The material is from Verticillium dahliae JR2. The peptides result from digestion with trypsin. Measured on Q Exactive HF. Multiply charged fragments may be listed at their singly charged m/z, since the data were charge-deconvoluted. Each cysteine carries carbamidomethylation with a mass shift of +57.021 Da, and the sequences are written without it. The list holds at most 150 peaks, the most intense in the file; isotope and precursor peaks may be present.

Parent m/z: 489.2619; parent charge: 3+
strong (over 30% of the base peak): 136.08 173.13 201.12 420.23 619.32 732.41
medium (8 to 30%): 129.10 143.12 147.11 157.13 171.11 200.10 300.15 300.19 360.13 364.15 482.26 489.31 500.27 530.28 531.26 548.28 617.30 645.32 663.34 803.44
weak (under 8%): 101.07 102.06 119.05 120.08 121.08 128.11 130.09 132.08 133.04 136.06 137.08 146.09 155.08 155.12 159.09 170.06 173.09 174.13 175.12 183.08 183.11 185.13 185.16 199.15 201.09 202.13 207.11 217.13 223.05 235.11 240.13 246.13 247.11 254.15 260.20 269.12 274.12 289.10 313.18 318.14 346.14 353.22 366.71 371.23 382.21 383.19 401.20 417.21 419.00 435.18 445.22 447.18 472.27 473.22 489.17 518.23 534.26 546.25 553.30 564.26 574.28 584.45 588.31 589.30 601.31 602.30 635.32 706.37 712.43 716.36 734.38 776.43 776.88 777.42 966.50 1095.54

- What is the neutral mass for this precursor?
  Subtract 1.00728 from the m/z and multiply the result by 3: 1464.764 Da.

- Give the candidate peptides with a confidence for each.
    TVVAEYAIAQCLK: confident

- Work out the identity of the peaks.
  101.07: imm. Q
102.06: imm. E
129.10: y1-H2O
130.09: y1-NH3
133.04: imm. C(cam)
136.08: imm. Y
137.08: imm. Y isotope
143.12: int. VA-CO
147.11: y1
157.13: int. AI-CO
171.11: int. VA
173.13: a2
174.13: a2 isotope
183.11: b2-H2O
185.13: int. AI
199.15: int. VV
200.10: int. AQ
201.12: b2
202.13: b2 isotope
207.11: int. YA-CO
235.11: int. YA
246.13: int. CL-CO
260.20: y2
274.12: int. CL
289.10: int. QC
300.15: int. VAE
300.19: b3
313.18: int. IAQ
346.14: int. AEY-H2O
353.22: b4-H2O
360.13: int. AQC
364.15: int. AEY
366.71: y6²⁺
371.23: b4
420.23: y3
473.22: int. IAQC
482.26: b5-H2O
500.27: b5
530.28: y4-H2O
531.26: y4-NH3
548.28: y4
602.30: y5-NH3
619.32: y5
645.32: b6-H2O
663.34: b6
706.37: a7
716.36: b7-H2O
732.41: y6
734.38: b7
803.44: y7
966.50: y8
1095.54: y9

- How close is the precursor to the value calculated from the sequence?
  Computed m/z 489.2622, giving -0.5 ppm error.

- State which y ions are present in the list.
  y1, y2, y3, y4, y5, y6, y7, y8 and y9.

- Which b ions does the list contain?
  b2, b3, b4, b5, b6 and b7.

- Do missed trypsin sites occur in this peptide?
  Missed sites: 0.